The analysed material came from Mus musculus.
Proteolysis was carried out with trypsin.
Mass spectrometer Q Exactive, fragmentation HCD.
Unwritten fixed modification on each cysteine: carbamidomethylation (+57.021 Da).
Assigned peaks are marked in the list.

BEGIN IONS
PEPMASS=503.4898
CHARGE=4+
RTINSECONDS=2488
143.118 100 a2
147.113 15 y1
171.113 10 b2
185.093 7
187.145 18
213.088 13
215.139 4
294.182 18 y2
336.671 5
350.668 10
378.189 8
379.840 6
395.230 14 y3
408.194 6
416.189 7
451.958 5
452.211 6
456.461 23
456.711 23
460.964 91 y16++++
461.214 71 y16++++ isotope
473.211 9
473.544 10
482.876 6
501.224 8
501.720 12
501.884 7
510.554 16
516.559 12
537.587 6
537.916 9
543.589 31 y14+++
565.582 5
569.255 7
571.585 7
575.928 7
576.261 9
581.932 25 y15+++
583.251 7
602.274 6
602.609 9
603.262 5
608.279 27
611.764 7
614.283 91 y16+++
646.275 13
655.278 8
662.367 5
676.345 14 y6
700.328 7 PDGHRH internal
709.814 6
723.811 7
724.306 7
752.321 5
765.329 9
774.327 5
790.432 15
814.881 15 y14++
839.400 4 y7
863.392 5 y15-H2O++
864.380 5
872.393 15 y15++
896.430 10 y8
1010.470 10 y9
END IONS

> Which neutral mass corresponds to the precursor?
2009.930 Da, found by subtracting 1.00728 from the m/z and multiplying the difference by 4.

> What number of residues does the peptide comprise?
18 residues in total.

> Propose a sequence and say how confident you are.
GIPDGHRHMNGYGSHTFK, firm, 99%